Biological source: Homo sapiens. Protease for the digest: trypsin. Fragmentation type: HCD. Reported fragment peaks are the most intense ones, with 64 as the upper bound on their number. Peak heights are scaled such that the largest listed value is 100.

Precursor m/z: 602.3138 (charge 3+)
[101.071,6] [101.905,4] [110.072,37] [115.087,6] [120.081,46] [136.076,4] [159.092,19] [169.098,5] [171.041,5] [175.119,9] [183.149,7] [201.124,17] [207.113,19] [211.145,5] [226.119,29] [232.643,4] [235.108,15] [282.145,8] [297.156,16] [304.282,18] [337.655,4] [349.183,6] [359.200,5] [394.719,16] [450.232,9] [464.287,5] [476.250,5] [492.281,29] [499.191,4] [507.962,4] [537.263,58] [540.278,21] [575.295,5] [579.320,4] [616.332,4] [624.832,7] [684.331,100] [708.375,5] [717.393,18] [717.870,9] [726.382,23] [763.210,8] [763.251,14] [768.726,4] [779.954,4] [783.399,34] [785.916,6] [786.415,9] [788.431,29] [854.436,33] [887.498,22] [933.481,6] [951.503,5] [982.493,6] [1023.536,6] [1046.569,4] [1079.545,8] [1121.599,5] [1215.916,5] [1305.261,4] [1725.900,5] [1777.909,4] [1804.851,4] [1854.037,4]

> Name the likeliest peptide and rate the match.
* FSPPSPLPQAVFSTSSR (very high)

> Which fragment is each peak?
101.071 is imm(Q), 120.081 is imm(F), 175.119 is y1, 183.149 is int(PL-CO), 207.113 is a2, 211.145 is int(PL), 226.119 is int(PQ), 235.108 is b2, 282.145 is int(SPP), 297.156 is int(PQA), 349.183 is y3, 450.232 is y4, 492.281 is int(PPSPL), 537.263 is y5, 540.278 is y10^2, 684.331 is y6, 708.375 is b7-H2O, 726.382 is b7, 783.399 is y7, 785.916 is y15^2, 786.415 is y15^2 M+1, 854.436 is y8, 933.481 is b9-H2O, 951.503 is b9, 982.493 is y9, 1079.545 is y10, 1121.599 is b11

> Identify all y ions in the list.
y1, y3, y4, y5, y6, y7, y8, y9, y10 and y15.

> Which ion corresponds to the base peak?
m/z 684.331 represents y6, namely the last 6 residues (FSTSSR), charge 1+.

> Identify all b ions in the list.
b2, b7, b9 and b11.

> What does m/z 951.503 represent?
The identity of the m/z 951.503 peak is b9: the first 9 residues (FSPPSPLPQ), charge 1+.